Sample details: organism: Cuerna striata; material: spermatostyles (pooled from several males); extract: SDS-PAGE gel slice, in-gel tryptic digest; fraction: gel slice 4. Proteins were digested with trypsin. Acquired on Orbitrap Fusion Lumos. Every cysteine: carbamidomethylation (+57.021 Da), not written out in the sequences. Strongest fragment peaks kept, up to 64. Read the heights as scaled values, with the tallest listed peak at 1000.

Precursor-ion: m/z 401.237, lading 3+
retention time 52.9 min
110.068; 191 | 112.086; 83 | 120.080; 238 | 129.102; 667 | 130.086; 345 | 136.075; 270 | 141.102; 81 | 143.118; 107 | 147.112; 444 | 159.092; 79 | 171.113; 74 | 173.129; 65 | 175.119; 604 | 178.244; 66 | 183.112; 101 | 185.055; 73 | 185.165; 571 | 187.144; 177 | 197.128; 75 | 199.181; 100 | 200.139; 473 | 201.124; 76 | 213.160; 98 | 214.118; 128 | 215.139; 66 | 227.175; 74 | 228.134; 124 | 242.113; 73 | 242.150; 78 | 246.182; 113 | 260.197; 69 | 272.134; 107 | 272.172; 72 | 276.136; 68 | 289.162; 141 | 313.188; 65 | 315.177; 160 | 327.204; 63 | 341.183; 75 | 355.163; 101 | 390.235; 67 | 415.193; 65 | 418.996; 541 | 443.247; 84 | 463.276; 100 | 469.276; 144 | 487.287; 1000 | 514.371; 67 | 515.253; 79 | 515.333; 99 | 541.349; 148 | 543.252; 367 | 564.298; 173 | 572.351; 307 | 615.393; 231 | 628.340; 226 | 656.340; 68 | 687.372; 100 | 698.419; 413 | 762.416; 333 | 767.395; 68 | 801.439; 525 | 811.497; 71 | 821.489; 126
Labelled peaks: {"147.112": "y1 +K", "246.182": "y2 +V", "390.235": "y4 +GS", "487.287": "y5 +P", "762.416": "y7 +M[+15.9949]K", "213.160": "b2 +LV", "327.204": "b3 +N", "129.102": "y1-H2O", "130.086": "y1-NH3", "469.276": "y5-H2O", "698.419": "y7-CH4SO", "185.165": "a2", "242.113": "int(PGS)", "341.183": "int(PGSV)"}
Peptide: LVNIM[+15.9949]KPGSVK
Confidence: 99%
Explained intensity: 37%
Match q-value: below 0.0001
Protein match: Transgelin (g.10536, A0A1B6FMU2)
Position in protein: 65-75
Precursor neutral mass: 1200.689 Da
Stretches of unproven order: L1-V2, M5-K6, G8-S9